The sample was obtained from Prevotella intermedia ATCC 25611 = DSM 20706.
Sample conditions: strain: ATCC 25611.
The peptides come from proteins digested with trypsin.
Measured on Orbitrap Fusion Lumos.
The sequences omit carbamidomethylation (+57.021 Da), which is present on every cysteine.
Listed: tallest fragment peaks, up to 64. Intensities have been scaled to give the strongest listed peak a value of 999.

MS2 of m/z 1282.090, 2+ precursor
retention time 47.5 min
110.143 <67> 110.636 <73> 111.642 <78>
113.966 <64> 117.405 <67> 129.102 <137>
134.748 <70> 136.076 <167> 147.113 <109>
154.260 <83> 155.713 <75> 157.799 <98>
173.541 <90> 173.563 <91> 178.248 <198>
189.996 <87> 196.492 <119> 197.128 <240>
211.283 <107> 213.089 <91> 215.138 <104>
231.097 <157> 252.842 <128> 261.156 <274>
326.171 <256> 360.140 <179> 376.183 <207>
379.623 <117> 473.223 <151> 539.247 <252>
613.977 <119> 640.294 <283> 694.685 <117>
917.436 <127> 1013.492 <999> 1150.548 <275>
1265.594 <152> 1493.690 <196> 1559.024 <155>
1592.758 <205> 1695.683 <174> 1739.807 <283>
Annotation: 129.102 -> y1-H2O | 136.076 -> imm. Y | 147.113 -> y1 | 197.128 -> b2-H2O | 215.138 -> b2 | 231.097 -> int. TE | 261.156 -> y2 | 326.171 -> b3-H2O | 360.140 -> int. TEE | 376.183 -> y3 | 473.223 -> b4 | 539.247 -> y4 | 640.294 -> y5 | 1013.492 -> y8 | 1150.548 -> y9 | 1493.690 -> y12 | 1592.758 -> y13
Candidate sequences:
  LTEEMGYFVDLDHPYITYDNK [0.99]
Neutral mass: 2562.165 Da
Residues the ladder does not order: L1-T2, M5-F8, D10-D12, P14-I16